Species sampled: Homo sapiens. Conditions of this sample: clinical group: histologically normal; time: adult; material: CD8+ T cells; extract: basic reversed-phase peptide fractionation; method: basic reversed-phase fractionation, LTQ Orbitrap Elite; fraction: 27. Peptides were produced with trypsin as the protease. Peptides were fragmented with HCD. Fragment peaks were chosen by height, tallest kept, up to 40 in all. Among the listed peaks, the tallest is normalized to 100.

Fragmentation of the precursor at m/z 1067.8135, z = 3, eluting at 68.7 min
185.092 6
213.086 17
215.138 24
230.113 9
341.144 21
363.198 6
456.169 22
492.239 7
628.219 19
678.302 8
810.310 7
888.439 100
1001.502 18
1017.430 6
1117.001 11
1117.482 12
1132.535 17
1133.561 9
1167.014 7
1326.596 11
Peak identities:
363.20 y3
492.24 y4
678.30 y6
888.44 y8
1117.00 y20++
215.14 a2
185.09 int PD-CO
213.09 int PD
341.14 int PDQ
456.17 int PDQD
628.22 int PDQDGD
Suggested sequence: ELPDQDGDVTVNFENSN[Deamidated]GHMIPIGEESTR, tentative, 40%; alternatively ELPDQDGDVTVNFEN[Deamidated]SNGHMIPIGEESTR, doubtful, 10%; alternatively ELPDQDGDVTVN[Deamidated]FENSNGHMIPIGEESTR, doubtful, 10%
The doubt is over which residue is modified.
Neutral mass: 3200.419 Da